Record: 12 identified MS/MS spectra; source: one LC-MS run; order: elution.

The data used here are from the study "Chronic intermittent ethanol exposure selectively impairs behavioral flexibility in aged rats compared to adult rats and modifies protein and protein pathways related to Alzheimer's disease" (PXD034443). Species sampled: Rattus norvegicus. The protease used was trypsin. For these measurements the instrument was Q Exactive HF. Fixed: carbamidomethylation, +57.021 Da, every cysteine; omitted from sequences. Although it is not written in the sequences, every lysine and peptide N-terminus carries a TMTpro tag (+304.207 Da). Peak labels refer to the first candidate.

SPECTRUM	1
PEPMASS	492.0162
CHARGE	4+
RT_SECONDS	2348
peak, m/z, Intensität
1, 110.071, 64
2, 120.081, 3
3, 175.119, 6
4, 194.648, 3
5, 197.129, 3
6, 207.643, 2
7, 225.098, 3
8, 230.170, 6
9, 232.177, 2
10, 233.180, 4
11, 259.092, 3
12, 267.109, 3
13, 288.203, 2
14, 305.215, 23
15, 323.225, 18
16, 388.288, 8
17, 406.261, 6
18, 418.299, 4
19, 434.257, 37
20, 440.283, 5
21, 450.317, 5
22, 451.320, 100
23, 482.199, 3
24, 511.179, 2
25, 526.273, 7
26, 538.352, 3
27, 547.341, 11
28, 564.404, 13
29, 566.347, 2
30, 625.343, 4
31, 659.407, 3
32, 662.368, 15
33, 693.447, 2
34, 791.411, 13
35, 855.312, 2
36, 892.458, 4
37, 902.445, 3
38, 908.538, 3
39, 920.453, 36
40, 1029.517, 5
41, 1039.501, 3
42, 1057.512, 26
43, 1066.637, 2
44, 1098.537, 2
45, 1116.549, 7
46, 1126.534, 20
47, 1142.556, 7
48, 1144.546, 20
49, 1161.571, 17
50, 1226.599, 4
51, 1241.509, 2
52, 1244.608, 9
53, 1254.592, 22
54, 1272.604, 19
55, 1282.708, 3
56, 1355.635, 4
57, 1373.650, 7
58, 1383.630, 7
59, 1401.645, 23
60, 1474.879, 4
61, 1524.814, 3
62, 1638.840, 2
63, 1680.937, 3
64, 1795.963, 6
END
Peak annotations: 451.32 = y1 | 564.40 = y2 | 693.45 = y3 | 908.54 = y5 | 434.26 = b1 | 547.34 = b2 | 662.37 = b3 | 791.41 = b4 | 920.45 = b5 | 1057.51 = b6 | 1144.55 = b7 | 1272.60 = b8 | 1401.65 = b9 | 902.45 = b5-18 | 1039.50 = b6-18 | 1126.53 = b7-18 | 1254.59 = b8-18 | 1383.63 = b9-18 | 406.26 = a1 | 892.46 = a5 | 1029.52 = a6 | 1116.55 = a7 | 1244.61 = a8 | 1373.65 = a9 | 225.10 = internal HS | 259.09 = internal EE | 267.11 = internal EH | 482.20 = internal EHSQ | 511.18 = internal DEEH | 110.07 = imm(H) | 305.22 = intact tag
Assignment: ELDEEHSQELK [confident, 99%]
Chemical formula: C72[13C]14H139N17[15N]4O30

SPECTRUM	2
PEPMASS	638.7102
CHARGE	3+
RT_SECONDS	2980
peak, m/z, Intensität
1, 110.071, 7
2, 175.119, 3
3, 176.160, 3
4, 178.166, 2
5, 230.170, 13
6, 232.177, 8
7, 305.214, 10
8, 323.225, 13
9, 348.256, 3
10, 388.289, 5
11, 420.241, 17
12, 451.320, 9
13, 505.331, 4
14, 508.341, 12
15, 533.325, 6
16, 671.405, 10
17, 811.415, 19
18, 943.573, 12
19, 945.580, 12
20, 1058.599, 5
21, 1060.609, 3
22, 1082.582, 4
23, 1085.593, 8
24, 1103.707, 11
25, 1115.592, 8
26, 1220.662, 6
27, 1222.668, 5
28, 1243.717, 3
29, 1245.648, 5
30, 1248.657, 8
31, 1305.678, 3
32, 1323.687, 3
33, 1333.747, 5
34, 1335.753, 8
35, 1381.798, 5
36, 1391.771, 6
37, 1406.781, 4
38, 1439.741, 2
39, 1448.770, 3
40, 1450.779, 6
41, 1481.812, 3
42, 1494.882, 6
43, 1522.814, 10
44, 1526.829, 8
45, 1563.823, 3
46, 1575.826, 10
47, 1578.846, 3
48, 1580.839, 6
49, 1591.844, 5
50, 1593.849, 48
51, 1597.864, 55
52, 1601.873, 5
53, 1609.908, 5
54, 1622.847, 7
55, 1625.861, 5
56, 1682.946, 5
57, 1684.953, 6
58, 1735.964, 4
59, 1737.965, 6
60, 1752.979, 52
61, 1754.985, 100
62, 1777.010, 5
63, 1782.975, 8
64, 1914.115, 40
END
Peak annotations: 451.32 = y1 | 508.34 = y2 | 671.41 = y3 | 1103.71 = y4 | 1381.80 = y6 | 1494.88 = y7 | 420.24 = b1 | 533.33 = b2 | 811.42 = b4 | 1243.72 = b5 | 1406.78 = b6 | 505.33 = a2 | 1914.12 = prec | 305.21 = intact tag
Assignment: DIYDKYGK [confident, 99%]
Chemical formula: C70[13C]21H143N13[15N]6O24

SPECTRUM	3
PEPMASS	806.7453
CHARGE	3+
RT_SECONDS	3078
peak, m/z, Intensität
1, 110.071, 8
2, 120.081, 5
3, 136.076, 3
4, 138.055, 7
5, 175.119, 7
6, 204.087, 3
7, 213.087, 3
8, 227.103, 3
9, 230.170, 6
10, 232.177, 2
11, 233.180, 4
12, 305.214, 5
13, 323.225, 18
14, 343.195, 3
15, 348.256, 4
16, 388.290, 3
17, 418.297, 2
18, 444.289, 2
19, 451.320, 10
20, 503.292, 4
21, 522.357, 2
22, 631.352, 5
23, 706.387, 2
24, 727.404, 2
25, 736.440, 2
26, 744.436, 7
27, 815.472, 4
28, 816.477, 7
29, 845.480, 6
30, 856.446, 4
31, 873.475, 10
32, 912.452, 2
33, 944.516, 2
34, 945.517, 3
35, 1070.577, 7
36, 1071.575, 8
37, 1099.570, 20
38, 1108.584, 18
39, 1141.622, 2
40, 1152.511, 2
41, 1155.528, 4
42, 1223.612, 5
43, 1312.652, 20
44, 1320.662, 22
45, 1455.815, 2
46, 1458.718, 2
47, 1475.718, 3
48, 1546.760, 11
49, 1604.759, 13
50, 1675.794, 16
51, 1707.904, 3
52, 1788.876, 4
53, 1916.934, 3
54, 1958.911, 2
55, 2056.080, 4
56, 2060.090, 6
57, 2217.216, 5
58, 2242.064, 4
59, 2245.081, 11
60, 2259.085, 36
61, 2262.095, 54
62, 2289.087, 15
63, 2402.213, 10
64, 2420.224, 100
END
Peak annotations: 175.12 = y1 | 503.29 = y4 | 631.35 = y5 | 815.47 = y7 | 944.52 = y8 | 744.44 = b4 | 873.48 = b5 | 1099.57 = b7 | 727.40 = b4-17 | 856.45 = b5-17 | 845.48 = a5 | 1071.58 = a7 | 136.08 = imm(Y) | 305.21 = intact tag
Assignment: RPGEEPEPDYEAIQTLNR [fairly confident, 90%]
Chemical formula: C98[13C]7H165N27[15N]2O36

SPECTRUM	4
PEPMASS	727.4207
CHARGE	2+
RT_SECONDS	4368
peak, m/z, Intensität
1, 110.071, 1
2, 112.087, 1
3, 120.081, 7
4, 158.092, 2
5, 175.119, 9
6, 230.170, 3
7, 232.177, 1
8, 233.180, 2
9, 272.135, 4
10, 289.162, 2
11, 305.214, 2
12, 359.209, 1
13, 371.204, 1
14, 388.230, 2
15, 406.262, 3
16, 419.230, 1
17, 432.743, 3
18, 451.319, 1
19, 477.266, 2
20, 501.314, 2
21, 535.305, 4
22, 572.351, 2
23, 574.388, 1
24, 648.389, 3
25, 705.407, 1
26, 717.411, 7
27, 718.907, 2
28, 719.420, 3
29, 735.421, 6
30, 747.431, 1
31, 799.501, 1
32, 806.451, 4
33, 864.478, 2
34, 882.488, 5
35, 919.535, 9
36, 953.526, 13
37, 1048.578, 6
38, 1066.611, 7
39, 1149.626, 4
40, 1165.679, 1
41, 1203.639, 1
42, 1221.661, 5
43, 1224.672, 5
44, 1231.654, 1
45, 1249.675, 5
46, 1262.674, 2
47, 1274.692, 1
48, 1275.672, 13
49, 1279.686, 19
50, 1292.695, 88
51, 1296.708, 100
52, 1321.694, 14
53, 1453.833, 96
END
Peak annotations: 175.12 = y1 | 289.16 = y2 | 388.23 = y3 | 501.31 = y4 | 572.35 = y5 | 719.42 = y6 | 806.45 = y7 | 919.54 = y8 | 1048.58 = y9 | 406.26 = b1 | 535.31 = b2 | 648.39 = b3 | 735.42 = b4 | 882.49 = b5 | 953.53 = b6 | 1066.61 = b7 | 1165.68 = b8 | 158.09 = y1-17 | 272.14 = y2-17 | 371.20 = y3-17 | 717.41 = b4-18 | 864.48 = b5-18 | 718.91 = prec-17^2 | 1453.83 = prec | 419.23 = internal LSFA | 112.09 = imm(R-17) | 120.08 = imm(F) | 305.21 = intact tag
Assignment: TELSFALVNR [confident, 99%]
Chemical formula: C59[13C]7H109N15[15N]2O19

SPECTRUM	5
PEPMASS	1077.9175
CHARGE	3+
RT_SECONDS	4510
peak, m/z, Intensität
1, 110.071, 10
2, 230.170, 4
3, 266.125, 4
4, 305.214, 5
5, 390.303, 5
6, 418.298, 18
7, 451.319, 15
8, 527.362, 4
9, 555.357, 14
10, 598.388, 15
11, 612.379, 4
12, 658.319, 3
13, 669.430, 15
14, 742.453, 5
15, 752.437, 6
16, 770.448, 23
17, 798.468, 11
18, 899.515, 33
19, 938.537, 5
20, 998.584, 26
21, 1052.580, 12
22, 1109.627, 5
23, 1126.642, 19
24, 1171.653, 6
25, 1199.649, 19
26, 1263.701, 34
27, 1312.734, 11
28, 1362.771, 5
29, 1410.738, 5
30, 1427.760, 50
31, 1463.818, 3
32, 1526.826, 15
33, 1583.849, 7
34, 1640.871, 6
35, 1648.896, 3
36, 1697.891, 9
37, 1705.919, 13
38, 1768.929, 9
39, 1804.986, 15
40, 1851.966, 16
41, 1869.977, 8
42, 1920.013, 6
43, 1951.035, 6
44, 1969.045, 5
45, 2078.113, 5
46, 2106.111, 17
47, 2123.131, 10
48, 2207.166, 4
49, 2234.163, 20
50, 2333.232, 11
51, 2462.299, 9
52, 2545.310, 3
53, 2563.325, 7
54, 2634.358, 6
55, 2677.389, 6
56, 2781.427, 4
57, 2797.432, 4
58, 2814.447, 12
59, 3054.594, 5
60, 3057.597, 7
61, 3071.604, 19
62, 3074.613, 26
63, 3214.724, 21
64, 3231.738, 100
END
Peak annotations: 451.32 = y1 | 598.39 = y2 | 669.43 = y3 | 798.47 = y4 | 899.52 = y5 | 998.58 = y6 | 1126.64 = y7 | 1263.70 = y8 | 1362.77 = y9 | 1463.82 = y10 | 1648.90 = y13 | 1705.92 = y14 | 1804.99 = y15 | 1920.01 = y16 | 2462.30 = y21 | 2677.39 = y24 | 2814.45 = y25 | 418.30 = b1 | 555.36 = b2 | 612.38 = b3 | 770.45 = b5 | 938.54 = b7 | 1052.58 = b8 | 1199.65 = b9 | 1312.73 = b10 | 1427.76 = b11 | 1526.83 = b12 | 1583.85 = b13 | 1640.87 = b14 | 1697.89 = b15 | 1768.93 = b16 | 1869.98 = b17 | 1969.05 = b18 | 2106.11 = b19 | 2234.16 = b20 | 2333.23 = b21 | 2563.33 = b23 | 2634.36 = b24 | 2781.43 = b25 | 2797.43 = y25-17 | 752.44 = b5-18 | 1410.74 = b11-17 | 1851.97 = b17-18 | 1951.04 = b18-18 | 2545.31 = b23-18 | 390.30 = a1 | 527.36 = a2 | 742.45 = a5 | 1171.65 = a9 | 2078.11 = a19 | 3231.74 = prec | 266.13 = internal HQ | 658.32 = internal PANFLD | 110.07 = imm(H) | 305.21 = intact tag
Assignment: LHGGTPANFLDVGGGATVHQVTEAFK [confident, 99%]
Chemical formula: C133[13C]14H229N35[15N]4O42

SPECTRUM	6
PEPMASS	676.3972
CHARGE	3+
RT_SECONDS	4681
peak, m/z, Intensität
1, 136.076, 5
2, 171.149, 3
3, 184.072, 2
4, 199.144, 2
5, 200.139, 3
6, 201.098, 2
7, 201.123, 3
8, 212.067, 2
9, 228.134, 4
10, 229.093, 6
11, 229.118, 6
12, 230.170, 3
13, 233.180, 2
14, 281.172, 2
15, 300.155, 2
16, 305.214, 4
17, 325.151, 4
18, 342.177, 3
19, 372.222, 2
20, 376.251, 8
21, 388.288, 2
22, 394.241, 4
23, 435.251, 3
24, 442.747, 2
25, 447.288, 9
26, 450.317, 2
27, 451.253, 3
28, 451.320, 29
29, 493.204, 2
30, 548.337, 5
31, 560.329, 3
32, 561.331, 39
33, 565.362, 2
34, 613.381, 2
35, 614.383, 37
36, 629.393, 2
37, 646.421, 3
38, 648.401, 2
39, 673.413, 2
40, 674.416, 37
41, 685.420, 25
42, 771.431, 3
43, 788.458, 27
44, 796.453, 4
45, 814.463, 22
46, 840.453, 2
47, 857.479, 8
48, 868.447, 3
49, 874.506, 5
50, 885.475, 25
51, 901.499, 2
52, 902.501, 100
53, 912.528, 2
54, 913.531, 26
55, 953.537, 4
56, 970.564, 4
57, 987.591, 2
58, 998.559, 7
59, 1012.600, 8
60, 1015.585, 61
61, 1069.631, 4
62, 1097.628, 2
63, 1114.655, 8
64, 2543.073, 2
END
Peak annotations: 451.32 = y1 | 614.38 = y2 | 685.42 = y3 | 814.46 = y4 | 913.53 = y5 | 1012.60 = y6 | 376.25 = b1 | 447.29 = b2 | 561.33 = b3 | 674.42 = b4 | 788.46 = b5 | 902.50 = b6 | 1015.59 = b7 | 1114.66 = b8 | 796.45 = y4-18 | 771.43 = b5-17 | 885.48 = b6-17 | 998.56 = b7-17 | 1097.63 = b8-17 | 646.42 = a4 | 874.51 = a6 | 987.59 = a7 | 171.15 = internal VV-28 | 199.14 = internal VV | 200.14 = internal NL-28 | 201.10 = internal NN-28 | 201.12 = internal VE-28 | 228.13 = internal NL | 229.09 = internal NN | 229.12 = internal VE | 300.16 = internal VEA | 342.18 = internal NLN | 136.08 = imm(Y) | 305.21 = intact tag
Assignment: AANLNNLVVEAYK [confident, 99%]
Chemical formula: C79[13C]14H153N19[15N]4O26

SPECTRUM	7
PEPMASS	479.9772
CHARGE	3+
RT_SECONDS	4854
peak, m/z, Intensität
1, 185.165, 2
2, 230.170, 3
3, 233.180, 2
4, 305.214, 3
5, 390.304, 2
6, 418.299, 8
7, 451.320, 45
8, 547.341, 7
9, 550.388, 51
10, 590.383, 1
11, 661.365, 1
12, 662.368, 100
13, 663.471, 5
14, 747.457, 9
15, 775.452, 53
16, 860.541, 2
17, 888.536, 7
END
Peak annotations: 451.32 = y1 | 550.39 = y2 | 663.47 = y3 | 418.30 = b1 | 547.34 = b2 | 662.37 = b3 | 775.45 = b4 | 888.54 = b5 | 390.30 = a1 | 747.46 = a4 | 860.54 = a5 | 305.21 = intact tag
Assignment: LEDLIVK [confident, 99%]
Chemical formula: C54[13C]14H118N10[15N]4O18

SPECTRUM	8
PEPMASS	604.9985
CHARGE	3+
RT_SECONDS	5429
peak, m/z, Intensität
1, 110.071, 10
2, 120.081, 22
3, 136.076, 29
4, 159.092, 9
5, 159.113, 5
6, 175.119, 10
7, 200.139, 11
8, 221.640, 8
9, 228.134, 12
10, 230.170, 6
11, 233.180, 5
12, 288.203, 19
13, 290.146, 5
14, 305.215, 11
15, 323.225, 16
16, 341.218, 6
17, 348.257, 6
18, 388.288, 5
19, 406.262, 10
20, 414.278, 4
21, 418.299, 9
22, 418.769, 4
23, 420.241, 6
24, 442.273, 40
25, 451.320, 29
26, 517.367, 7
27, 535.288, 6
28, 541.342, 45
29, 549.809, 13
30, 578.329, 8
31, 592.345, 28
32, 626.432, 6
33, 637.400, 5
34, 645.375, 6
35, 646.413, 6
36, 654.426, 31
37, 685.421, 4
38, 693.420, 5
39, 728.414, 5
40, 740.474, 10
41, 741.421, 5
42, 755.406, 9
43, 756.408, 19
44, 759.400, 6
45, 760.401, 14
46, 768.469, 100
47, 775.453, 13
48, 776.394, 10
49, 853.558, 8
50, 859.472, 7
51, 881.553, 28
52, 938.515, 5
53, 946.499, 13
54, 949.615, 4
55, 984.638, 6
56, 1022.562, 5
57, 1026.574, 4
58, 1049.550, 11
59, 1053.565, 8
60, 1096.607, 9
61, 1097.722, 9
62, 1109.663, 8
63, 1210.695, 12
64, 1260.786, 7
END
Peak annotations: 175.12 = y1 | 288.20 = y2 | 759.40 = y6 | 406.26 = b1 | 592.35 = b2 | 755.41 = b3 | 136.08 = imm(Y) | 159.09 = imm(W) | 305.22 = intact tag
Assignment: TWYLSVDQLDLR [fairly confident, 90%]
Chemical formula: C77[13C]7H130N18[15N]2O24

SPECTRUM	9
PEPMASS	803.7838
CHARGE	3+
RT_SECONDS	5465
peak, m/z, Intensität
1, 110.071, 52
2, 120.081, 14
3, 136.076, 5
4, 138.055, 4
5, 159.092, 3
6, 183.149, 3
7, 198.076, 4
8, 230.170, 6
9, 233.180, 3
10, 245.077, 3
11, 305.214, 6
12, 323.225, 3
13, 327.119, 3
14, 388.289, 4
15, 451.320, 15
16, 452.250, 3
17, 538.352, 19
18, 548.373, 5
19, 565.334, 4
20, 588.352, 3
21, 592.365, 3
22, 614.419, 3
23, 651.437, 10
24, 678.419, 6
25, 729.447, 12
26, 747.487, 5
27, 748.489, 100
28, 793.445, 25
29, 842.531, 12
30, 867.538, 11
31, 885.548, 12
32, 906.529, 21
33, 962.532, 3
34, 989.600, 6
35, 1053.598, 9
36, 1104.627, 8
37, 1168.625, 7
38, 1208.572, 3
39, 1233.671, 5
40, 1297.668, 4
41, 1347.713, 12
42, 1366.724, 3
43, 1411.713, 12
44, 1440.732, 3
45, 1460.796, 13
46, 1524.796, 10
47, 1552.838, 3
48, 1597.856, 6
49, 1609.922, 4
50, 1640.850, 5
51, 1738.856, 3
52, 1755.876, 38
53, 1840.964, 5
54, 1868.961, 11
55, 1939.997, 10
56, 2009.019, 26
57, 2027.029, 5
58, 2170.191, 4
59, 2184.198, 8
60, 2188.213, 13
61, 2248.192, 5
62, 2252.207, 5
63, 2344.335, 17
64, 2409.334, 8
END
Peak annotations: 451.32 = y1 | 538.35 = y2 | 651.44 = y3 | 748.49 = y4 | 885.55 = y5 | 452.25 = b1 | 565.33 = b2 | 678.42 = b3 | 793.45 = b4 | 906.53 = b5 | 1053.60 = b6 | 1168.63 = b7 | 1297.67 = b8 | 1411.71 = b9 | 1524.80 = b10 | 867.54 = y5-18 | 614.42 = b3-64 | 729.45 = b4-64 | 842.53 = b5-64 | 989.60 = b6-64 | 1104.63 = b7-64 | 1233.67 = b8-64 | 1347.71 = b9-64 | 1460.80 = b10-64 | 1597.86 = b11-64 | 2409.33 = prec | 245.08 = internal DE | 110.07 = imm(H) | 120.08 = imm(F) | 305.21 = intact tag
Assignment: M(+15.99)LLDIFDENLHPLSK [confident, 99%]
Chemical formula: C97[13C]14H179N21[15N]4O31S

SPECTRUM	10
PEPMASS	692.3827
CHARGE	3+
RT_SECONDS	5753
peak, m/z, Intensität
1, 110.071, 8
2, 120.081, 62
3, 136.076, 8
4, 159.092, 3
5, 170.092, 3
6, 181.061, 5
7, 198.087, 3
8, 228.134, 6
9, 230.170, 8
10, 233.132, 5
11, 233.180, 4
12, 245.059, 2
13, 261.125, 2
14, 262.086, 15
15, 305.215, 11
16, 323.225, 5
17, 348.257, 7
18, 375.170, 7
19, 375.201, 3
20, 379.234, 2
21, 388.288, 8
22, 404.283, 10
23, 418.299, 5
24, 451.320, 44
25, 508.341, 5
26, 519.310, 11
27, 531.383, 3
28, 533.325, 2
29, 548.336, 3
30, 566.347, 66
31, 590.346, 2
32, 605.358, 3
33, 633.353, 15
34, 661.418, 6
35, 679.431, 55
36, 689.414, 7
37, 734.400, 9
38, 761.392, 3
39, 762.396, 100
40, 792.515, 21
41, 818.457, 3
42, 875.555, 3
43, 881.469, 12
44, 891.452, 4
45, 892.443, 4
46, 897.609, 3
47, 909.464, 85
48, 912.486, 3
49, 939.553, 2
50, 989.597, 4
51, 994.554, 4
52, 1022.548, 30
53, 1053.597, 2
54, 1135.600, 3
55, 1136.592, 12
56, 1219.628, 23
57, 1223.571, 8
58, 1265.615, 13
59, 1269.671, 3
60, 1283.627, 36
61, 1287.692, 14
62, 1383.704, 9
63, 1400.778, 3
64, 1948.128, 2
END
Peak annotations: 451.32 = y1 | 566.35 = y2 | 679.43 = y3 | 792.52 = y4 | 939.55 = y5 | 1053.60 = y6 | 404.28 = b1 | 519.31 = b2 | 633.35 = b3 | 762.40 = b4 | 909.46 = b5 | 1022.55 = b6 | 1136.59 = b7 | 1283.63 = b8 | 548.34 = y2-18 | 661.42 = y3-18 | 875.56 = y5-64 | 989.60 = y6-64 | 891.45 = b5-18 | 892.44 = b5-17 | 1219.63 = b8-64 | 1265.62 = b8-18 | 605.36 = a3 | 734.40 = a4 | 881.47 = a5 | 994.55 = a6 | 228.13 = internal LN | 233.13 = internal M(+15.99)L-28 | 261.13 = internal M(+15.99)L | 262.09 = internal NM(+15.99) | 375.17 = internal LNM(+15.99) | 375.20 = internal FLN | 120.08 = imm(F) | 305.22 = intact tag
Assignment: VDNEFLNM(+15.99)LLDK [confident, 99%]
Chemical formula: C80[13C]14H153N17[15N]4O28S

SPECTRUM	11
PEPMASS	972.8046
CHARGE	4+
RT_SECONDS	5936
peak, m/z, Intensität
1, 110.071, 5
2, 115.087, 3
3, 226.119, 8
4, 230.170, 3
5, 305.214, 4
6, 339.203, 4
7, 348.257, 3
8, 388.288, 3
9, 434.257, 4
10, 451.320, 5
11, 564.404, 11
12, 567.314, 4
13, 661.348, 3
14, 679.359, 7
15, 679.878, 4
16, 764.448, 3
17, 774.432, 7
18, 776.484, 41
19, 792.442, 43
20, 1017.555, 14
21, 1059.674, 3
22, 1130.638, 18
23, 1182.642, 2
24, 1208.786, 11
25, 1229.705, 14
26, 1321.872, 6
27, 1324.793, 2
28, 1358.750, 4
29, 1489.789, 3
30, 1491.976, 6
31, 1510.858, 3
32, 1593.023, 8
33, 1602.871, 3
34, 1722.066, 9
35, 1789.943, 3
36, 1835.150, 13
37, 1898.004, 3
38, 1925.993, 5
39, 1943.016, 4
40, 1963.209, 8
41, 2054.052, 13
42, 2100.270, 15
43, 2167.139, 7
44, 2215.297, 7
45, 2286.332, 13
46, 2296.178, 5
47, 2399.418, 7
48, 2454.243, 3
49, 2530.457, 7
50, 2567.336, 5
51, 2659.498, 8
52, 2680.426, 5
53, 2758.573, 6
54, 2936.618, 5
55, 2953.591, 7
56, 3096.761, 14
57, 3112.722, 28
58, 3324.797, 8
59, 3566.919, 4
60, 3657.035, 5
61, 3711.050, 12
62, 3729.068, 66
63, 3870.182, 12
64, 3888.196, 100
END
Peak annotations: 451.32 = y1 | 564.40 = y2 | 776.48 = y4 | 1208.79 = y5 | 1321.87 = y6 | 1491.98 = y8 | 1593.02 = y9 | 1722.07 = y10 | 1835.15 = y11 | 1963.21 = y12 | 2100.27 = y13 | 2215.30 = y14 | 2286.33 = y15 | 2399.42 = y16 | 2530.46 = y17 | 2659.50 = y18 | 2758.57 = y19 | 3096.76 = y22 | 434.26 = b1 | 679.36 = b4 | 792.44 = b5 | 1017.56 = b7 | 1130.64 = b8 | 1229.71 = b9 | 1358.75 = b10 | 1489.79 = b11 | 1602.87 = b12 | 1925.99 = b15 | 2054.05 = b16 | 2167.14 = b17 | 2296.18 = b18 | 2454.24 = b20 | 2567.34 = b21 | 2680.43 = b22 | 3112.72 = b23 | 3324.80 = b25 | 661.35 = b4-18 | 774.43 = b5-18 | 764.45 = a5 | 1898.00 = a15 | 3888.20 = prec | 226.12 = internal PQ | 339.20 = internal LPQ | 567.31 = internal PQLVE | 110.07 = imm(H) | 305.21 = intact tag
Assignment: EASSLPQLVEMIADHQIETGLLKPDLK [confident, 99%]
Chemical formula: C155[13C]21H294N36[15N]6O52S

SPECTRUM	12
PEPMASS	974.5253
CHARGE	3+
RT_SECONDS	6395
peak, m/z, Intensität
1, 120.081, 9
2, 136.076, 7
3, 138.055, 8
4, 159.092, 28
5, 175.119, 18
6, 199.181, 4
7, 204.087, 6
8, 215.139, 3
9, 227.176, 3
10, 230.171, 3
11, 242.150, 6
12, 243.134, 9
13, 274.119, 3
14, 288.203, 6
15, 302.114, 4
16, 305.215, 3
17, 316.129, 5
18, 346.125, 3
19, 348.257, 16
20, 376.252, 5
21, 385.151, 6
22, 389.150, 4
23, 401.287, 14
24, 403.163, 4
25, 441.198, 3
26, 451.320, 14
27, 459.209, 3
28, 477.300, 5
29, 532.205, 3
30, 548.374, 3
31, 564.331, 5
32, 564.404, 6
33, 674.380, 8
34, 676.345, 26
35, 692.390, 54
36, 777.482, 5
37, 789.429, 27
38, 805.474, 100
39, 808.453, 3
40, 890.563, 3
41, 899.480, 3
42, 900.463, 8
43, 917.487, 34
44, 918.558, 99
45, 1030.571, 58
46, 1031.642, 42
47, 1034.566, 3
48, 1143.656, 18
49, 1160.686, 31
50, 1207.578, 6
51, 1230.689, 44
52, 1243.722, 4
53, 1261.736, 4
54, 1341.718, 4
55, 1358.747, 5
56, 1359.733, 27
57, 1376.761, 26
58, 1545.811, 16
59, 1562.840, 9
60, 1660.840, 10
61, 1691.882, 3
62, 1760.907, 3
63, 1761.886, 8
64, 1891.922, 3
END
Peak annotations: 175.12 = y1 | 288.20 = y2 | 401.29 = y3 | 676.35 = y5 | 789.43 = y6 | 917.49 = y7 | 1030.57 = y8 | 1143.66 = y9 | 1230.69 = y10 | 1359.73 = y11 | 1545.81 = y12 | 1660.84 = y13 | 1761.89 = y14 | 376.25 = b1 | 477.30 = b2 | 564.33 = b3 | 692.39 = b4 | 805.47 = b5 | 918.56 = b6 | 1031.64 = b7 | 1160.69 = b8 | 1261.74 = b9 | 1376.76 = b10 | 1562.84 = b11 | 1691.88 = b12 | 899.48 = y7-18 | 900.46 = y7-17 | 1341.72 = y11-18 | 674.38 = b4-18 | 1243.72 = b9-18 | 1358.75 = b10-18 | 1760.91 = b13-18 | 348.26 = a1 | 777.48 = a5 | 890.56 = a6 | 199.18 = internal LL-28 | 215.14 = internal LE-28 | 227.18 = internal LL | 242.15 = internal QL | 243.13 = internal LE | 274.12 = internal DW-28 | 302.11 = internal DW | 316.13 = internal WE | 346.13 = internal ETD | 385.15 = internal TDW-18 | 389.15 = internal ICD | 403.16 = internal TDW | 459.21 = internal LETD | 532.21 = internal ETDW | 159.09 = imm(W) | 305.22 = intact tag
Assignment: ATSQLLLETDWESILQICDLIR [confident, 99%]
Chemical formula: C123[13C]7H214N30[15N]2O41S